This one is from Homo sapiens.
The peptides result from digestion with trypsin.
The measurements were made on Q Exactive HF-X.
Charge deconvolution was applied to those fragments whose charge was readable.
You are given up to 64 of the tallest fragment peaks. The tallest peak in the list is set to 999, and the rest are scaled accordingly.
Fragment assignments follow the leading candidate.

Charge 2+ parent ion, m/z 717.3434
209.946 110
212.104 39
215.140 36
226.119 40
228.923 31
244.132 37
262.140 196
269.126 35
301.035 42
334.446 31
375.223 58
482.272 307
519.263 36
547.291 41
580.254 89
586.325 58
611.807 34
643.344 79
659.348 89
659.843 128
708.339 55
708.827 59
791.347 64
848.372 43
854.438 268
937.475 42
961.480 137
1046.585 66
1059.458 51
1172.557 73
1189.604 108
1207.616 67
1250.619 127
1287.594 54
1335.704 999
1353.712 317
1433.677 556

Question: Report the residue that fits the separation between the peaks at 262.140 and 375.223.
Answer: The distance between the peaks is 113.083, which fits the residue mass of leucine or isoleucine (L/I), 113.084.

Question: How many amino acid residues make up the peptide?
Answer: Number of residues: 12.

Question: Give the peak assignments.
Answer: y2+ +DK (262.140), y3+ +I (375.223), y5+ +PN (586.325), y6+ +G (643.344), y8+ +PN (854.438), b4+ (580.254), b6+ +PN (791.347), b7+ +G (848.372), b9+ +PN (1059.458), b10+ +I (1172.557), b11+ +D (1287.594), y2-H2O+ (244.132), y9-H3PO4+ (937.475), y10-H3PO4++ (547.291), y11-H3PO4++ (611.807), b4-H3PO4+ (482.272), b9-H3PO4+ (961.480), b11-H3PO4+ (1189.604), a2+ (215.140), parent-H2O++ (708.339), parent-NH3++ (708.827), parent+ (1433.677), int PN (212.104), int PNG (269.126)

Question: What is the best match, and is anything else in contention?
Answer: LERT(ph)PNGPNIDK
P(correct): 99%

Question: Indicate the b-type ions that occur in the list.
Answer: b4, b6, b7, b9, b10 and b11.

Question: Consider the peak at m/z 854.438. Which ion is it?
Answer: The ion y8+ accounts for m/z 854.438: the last 8 residues (PNGPNIDK), charge 1+.

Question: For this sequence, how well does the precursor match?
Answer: The error is +0.8 ppm, given a calculated m/z of 717.3429.